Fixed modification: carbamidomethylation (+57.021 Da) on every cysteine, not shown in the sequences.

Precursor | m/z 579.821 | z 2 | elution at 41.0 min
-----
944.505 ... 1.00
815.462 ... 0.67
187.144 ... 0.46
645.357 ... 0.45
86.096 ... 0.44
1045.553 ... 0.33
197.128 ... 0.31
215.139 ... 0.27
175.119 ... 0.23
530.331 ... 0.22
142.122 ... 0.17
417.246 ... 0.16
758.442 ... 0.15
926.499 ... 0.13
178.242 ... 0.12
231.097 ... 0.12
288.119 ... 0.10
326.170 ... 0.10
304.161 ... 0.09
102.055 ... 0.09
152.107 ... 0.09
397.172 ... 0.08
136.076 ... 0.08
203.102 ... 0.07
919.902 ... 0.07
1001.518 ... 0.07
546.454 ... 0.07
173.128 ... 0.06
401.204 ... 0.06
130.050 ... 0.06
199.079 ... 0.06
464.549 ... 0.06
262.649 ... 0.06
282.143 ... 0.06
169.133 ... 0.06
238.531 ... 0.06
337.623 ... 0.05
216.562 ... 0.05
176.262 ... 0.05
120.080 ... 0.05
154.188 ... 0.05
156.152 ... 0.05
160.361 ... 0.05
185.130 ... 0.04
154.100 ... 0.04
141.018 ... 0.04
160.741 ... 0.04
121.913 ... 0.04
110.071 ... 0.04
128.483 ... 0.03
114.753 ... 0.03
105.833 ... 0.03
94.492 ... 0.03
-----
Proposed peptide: LTEGIDLLER - 99%
Chemical formula: C50H87N13O18
Calculated monoisotopic mass: 1157.6292 Da
Intensity explained: 74%
Bond coverage: 9 of 9
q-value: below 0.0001
Measured neutral mass: 1157.627 Da
Order taken from the database: none
Labelled peaks: 944.505: y(8), 815.462: y(7), 187.144: a(2), 645.357: y(5), 86.096: L/I immonium, 1045.553: y(9), 197.128: b(2)-H2O, 215.139: b(2), 175.119: y(1), 530.331: y(4), 417.246: y(3), 758.442: y(6), 926.499: y(8)-H2O, 231.097: internal TE, 288.119: internal TEG, 326.170: b(3)-H2O, 304.161: y(2), 102.055: E immonium, 203.102: internal TE-CO, 401.204: b(4)

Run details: This sample is of Prevotella intermedia ATCC 25611 = DSM 20706 origin. Recorded for this sample: strain: ATCC 25611; medium: brain-heart infusion and tryptic soy broth with hemin, vitamin K and cysteine; time: 24 h growth. Protease used: trypsin. MS/MS acquired on Orbitrap Fusion Lumos.